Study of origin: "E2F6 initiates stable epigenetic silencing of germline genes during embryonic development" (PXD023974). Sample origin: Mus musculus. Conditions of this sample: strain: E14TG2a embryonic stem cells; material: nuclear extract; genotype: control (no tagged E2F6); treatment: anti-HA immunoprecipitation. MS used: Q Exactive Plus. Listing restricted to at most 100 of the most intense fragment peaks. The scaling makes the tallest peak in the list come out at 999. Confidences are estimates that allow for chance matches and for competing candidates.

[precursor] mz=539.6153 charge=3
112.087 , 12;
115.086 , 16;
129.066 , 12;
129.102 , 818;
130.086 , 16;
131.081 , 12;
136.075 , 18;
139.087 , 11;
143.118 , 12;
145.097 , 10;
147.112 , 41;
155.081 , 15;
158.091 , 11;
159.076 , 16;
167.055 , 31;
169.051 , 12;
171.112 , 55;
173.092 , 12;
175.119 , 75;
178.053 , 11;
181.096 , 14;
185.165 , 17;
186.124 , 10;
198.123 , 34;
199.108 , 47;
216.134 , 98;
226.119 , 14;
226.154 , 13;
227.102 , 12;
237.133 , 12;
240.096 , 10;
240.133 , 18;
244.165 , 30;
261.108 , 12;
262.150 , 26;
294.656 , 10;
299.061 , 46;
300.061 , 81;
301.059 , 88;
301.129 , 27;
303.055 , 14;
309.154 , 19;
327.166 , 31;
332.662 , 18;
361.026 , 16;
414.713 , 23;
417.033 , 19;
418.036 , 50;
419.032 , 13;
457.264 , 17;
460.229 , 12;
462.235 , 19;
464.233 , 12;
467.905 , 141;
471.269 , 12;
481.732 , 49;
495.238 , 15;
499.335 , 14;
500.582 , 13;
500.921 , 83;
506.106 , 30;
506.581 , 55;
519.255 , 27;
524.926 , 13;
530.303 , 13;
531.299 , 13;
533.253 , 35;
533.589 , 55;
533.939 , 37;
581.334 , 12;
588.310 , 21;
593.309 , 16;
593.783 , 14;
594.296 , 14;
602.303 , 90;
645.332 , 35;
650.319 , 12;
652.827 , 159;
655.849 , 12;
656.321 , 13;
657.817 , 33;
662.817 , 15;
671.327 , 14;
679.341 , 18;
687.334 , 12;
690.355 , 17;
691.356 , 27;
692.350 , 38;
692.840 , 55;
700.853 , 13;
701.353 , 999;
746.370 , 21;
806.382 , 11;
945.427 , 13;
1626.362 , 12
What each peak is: imm R-17 (112.087); y1-17 (158.091); y1 (175.119); b2-18 (198.123); b2-17 (199.108); b2 (216.134); int(PTQ-18) (309.154); int(PTQ) (327.166); y13^3 (467.905); y9^2 (481.732); parent-17^3 (533.939); y11^2 (602.303); y12^2 (652.827); y13-17^2 (692.840); y13^2 (701.353); y9-17 (945.427)
Matches:
  SKPTQIGVNRGC[+57.0215]SGR - 0.99
Mods: carbamidomethylation on C12
Molecular formula: C64H113N25O22S
Calculated mass: 1615.8213 Da
Precursor error: +1.7 ppm
Backbone bonds with an ion: 5 of 14
Protein match: Zinc finger protein 638 (Znf638, Q61464)
Position in protein: 1453-1467
Protein's organism: Mus musculus
Measured neutral mass: 1615.824 Da
Stretches of unproven order: S1-K2, Q5-I6, G7-G14